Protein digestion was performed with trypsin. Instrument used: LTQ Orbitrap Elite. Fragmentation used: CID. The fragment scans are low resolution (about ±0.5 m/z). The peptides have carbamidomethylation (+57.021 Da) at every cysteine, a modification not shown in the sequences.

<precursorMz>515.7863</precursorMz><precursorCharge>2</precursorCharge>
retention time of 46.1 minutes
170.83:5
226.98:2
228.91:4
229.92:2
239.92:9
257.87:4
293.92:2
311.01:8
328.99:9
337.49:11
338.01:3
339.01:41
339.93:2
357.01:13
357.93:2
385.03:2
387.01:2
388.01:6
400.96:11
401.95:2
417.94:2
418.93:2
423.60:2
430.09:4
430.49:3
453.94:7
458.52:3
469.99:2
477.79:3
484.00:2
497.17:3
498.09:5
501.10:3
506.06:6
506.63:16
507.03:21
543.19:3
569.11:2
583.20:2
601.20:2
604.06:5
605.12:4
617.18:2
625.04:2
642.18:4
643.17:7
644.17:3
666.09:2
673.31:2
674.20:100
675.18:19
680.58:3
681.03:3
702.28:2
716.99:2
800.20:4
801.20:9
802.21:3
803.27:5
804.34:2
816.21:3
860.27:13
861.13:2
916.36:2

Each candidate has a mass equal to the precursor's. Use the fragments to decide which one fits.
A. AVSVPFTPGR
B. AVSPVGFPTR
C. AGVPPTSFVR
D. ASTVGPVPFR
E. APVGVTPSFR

Candidate A, AVSVPFTPGR. b and y ions matched: 13 for A, 7 for B, 2 for C, 1 for D and 1 for E.

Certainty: 0.99
Matched peaks: b3-H2O = 239.92; b3 = 257.87; y3-H2O = 311.01; y3 = 328.99; y6^2 = 337.49; b4-H2O = 339.01; b4 = 357.01; b4+i = 357.93; y7^2 = 387.01; y4 = 430.09; p-H2O^2 = 506.63; b6 = 601.20; y6 = 674.20; y6+i = 675.18; b7 = 702.28; y8 = 860.27; y8+i = 861.13